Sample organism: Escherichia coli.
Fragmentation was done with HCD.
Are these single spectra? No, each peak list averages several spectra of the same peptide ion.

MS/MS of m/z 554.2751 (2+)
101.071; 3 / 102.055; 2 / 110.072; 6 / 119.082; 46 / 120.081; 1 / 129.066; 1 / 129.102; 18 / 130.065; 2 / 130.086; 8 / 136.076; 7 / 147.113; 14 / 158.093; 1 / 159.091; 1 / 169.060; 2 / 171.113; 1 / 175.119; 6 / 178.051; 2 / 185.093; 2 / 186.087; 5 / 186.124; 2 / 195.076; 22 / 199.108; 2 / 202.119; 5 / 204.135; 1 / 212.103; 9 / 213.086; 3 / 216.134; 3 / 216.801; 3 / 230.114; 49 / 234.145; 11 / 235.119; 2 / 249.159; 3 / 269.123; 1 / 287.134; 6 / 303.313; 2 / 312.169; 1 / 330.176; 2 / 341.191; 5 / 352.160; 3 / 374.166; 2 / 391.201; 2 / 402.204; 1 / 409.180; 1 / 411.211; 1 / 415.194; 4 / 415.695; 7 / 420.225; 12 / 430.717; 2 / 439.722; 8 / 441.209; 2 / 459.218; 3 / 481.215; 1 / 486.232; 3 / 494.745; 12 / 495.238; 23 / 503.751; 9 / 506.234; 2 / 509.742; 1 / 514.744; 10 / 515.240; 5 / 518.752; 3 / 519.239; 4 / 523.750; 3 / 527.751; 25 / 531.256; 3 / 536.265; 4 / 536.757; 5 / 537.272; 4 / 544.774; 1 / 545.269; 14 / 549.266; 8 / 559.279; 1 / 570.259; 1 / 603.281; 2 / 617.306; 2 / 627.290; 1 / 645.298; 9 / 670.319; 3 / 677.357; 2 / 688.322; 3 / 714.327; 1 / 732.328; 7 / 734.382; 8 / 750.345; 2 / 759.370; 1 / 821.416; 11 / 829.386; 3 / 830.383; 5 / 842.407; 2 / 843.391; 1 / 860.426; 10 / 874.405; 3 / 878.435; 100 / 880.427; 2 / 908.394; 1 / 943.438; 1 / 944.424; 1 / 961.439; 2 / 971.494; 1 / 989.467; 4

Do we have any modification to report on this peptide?
No modifications to list.

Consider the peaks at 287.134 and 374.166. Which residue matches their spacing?
It works out to 87.032, which fits serine (S) (residue mass 87.032).

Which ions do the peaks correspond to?
- imm. Q, 101.07
- imm. E, 102.06
- y1-H2O, 129.10
- y1-NH3, 130.09
- y1, 147.11
- internal QG-CO, 158.09
- imm. W, 159.09
- internal QG, 186.09
- internal GK, 186.12
- a2, 202.12
- b2-H2O, 212.10
- b2-NH3, 213.09
- y2-H2O, 216.13
- b2, 230.11
- y2, 234.15
- b3-H2O, 269.12
- b3, 287.13
- y5-H2O++, 330.18
- b4, 374.17
- internal SGKE, 402.20
- y7++, 411.21
- y3, 420.23
- y8-H2O++, 430.72
- y8++, 439.72
- y9-H2O++, 494.75
- y9-NH3++, 495.24
- y9++, 503.75
- y4-H2O, 531.26
- parent-H2O++, 545.27
- y4, 549.27
- b6, 559.28
- b7-H2O, 670.32
- y5, 677.36
- b7, 688.32
- y6, 734.38
- y7, 821.42
- y8-H2O, 860.43
- b8, 874.41
- y8, 878.44
- b9, 961.44
- y9-NH3, 989.47

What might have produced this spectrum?
TQGSGKEWSK 0.99